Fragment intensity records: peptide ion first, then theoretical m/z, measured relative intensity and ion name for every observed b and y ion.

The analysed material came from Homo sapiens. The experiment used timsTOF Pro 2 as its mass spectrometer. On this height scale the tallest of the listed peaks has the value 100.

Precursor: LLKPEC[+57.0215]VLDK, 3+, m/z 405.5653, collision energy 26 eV
375.224 56 y3
430.713 75 y7^2+
474.292 81 y4
494.760 100 y8^2+
763.365 31 y6
860.418 64 y7

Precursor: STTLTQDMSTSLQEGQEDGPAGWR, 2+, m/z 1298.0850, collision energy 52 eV
290.135 8 b3
632.325 58 b6
747.352 73 b7
887.401 28 y8
965.424 61 b9
1066.472 51 b10
1153.504 100 b11
1201.523 47 y11

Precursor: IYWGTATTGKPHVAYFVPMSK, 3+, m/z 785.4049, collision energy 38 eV
277.155 24 b2
365.185 41 y3
462.238 23 y4
463.234 27 b3
520.255 29 b4
561.307 28 y5
589.805 47 y10^2+
621.303 18 b5
638.331 36 y11^2+
692.340 18 b6
702.379 24 y12^2+
706.870 23 b13^2+
708.375 19 y6
742.388 36 b14^2+
781.413 26 y14^2+
793.388 12 b7
831.937 15 y15^2+
867.456 35 y16^2+
871.438 17 y7
897.454 7 b16^2+
917.980 18 y17^2+
942.475 18 y8
946.490 100 y18^2+
946.988 47 b17^2+
1039.530 50 y19^2+
1041.544 57 y9
1121.062 23 y20^2+
1275.655 26 y11
1561.820 3 y14

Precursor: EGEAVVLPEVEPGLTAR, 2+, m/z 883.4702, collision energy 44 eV
316.114 15 b3
347.204 8 y3
387.151 18 b4
486.219 22 b5
517.309 8 y5
585.288 66 b6
614.362 22 y6
698.372 41 b7
743.405 12 y7
795.425 8 b8
842.473 11 y8
924.467 12 b9
971.516 13 y9
1023.536 6 b10
1068.568 100 y10
1152.578 7 b11
1181.652 39 y11
1280.721 20 y12
1379.789 6 y13

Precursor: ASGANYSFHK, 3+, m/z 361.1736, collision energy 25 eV
284.172 100 y2
431.240 48 y3
518.272 47 y4
681.336 79 y5
795.378 89 y6
866.416 54 y7
923.437 59 y8
935.401 34 b9

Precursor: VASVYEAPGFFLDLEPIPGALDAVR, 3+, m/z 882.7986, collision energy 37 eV
399.727 78 y8^2+
504.795 90 y10^2+
569.317 84 y11^2+
720.356 87 b7
798.447 100 y8
964.020 60 y18^2+
1008.584 52 y10
1021.499 36 b10
1137.626 42 y11
1168.567 33 b11

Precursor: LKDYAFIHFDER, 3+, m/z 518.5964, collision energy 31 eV
304.162 100 y2
352.162 36 y5^2+
357.213 20 b3
419.188 33 y3
482.238 29 y7^2+
517.756 36 y8^2+
566.257 47 y4
591.314 25 b5
599.288 55 y9^2+
656.801 13 y10^2+
703.316 54 y5
720.849 33 y11^2+
738.382 54 b6
816.400 69 y6
851.466 35 b7
963.468 18 y7
1034.505 36 y8
1197.569 9 y9

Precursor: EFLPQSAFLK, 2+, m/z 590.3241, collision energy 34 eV
260.197 27 y2
277.118 9 b2
390.202 32 b3
407.265 41 y3
478.302 36 y4
565.334 22 y5
693.393 26 y6
773.383 20 b7
790.446 100 y7
903.530 44 y8
1050.598 19 y9

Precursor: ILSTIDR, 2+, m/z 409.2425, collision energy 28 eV
290.146 34 y2
403.230 38 y3
415.255 45 b4
504.278 32 y4
591.310 81 y5
704.394 100 y6

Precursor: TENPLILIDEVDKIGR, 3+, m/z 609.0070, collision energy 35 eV
232.140 33 y2
345.140 30 b3
345.224 35 y3
466.246 41 y8^2+
473.319 46 y4
522.788 100 y9^2+
555.277 20 b5
579.330 89 y10^2+
588.346 42 y5
635.872 47 y11^2+
668.361 21 b6
687.415 47 y6
692.414 36 y12^2+
740.940 58 y13^2+
781.445 47 b7
816.457 41 y7
862.483 34 y15^2+
931.484 52 y8
1044.568 31 y9
1157.652 34 y10
1270.737 28 y11

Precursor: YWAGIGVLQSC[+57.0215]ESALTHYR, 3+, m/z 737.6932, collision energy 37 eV
338.182 16 y2
350.150 32 b2
421.187 18 b3
424.225 24 y7^2+
475.241 64 y3
478.208 32 b4
488.746 31 y8^2+
568.761 28 y9^2+
576.289 41 y4
591.293 30 b5
612.277 22 y10^2+
648.314 12 b6
676.307 24 y11^2+
689.373 35 y5
732.849 25 y12^2+
747.382 19 b7
760.410 15 y6
782.383 13 y13^2+
810.894 79 y14^2+
847.442 16 y7
860.466 14 b8
867.436 17 y15^2+
895.946 69 y16^2+
931.465 100 y17^2+
976.485 69 y8
988.525 27 b9
1024.505 14 y18^2+
1075.557 12 b10
1136.515 21 y9
1223.547 28 y10
1351.606 17 y11
1451.662 11 b13
1464.690 18 y12